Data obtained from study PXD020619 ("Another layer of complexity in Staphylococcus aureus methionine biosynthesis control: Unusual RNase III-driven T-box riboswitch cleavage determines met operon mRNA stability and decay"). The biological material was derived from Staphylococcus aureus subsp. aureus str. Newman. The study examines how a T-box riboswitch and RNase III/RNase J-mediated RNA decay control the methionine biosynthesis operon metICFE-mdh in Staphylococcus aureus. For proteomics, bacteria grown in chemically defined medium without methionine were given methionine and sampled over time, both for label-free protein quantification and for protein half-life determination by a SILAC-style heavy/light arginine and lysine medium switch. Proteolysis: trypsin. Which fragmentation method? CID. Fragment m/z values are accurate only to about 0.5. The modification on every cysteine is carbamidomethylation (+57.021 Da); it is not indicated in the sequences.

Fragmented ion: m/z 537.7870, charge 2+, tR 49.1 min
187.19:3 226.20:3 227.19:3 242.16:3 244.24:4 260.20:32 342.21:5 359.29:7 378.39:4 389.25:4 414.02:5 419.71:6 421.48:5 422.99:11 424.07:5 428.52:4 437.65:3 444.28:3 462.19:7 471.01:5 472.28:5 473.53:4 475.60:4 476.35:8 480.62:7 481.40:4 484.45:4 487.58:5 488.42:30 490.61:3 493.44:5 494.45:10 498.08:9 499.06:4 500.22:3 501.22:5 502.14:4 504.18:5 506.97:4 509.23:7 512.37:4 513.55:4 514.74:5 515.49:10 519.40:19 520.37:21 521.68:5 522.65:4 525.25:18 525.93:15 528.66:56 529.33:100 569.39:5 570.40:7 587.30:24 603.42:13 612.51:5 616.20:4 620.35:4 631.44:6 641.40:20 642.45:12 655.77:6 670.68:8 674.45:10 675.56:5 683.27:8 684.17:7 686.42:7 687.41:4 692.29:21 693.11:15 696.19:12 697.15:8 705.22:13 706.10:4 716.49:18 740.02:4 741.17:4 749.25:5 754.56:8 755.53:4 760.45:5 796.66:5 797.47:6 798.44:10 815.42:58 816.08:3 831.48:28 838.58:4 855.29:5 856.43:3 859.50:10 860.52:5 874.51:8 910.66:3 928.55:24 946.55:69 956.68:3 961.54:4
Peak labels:
- y2, 260.20
- y3, 389.25
- y4, 488.42
- y5, 603.42
- y6, 716.49
- y7, 831.48
- y8, 946.55
- b2, 244.24
- b3, 359.29
- b4, 472.28
- b5, 587.30
- b6, 686.42
- b7, 815.42
- b8, 928.55
- b2-H2O, 226.20
- b2-NH3, 227.19
- b3-NH3, 342.21
- b5-H2O, 569.39
- b5-NH3, 570.40
- b7-H2O, 797.47
- b7-NH3, 798.44
- p-H2O 2+, 528.66
- b6 isotope, 687.41
Likeliest peptide: KDDIDVEIK
Estimated confidence: almost certain, 99%
Modified residues: none
Mass error: -0.9 ppm
Matched intensity: 41%
Bond coverage: 8 of 8
Species: Staphylococcus aureus
Precursor neutral mass: 1073.559 Da
Order not shown by the fragments: none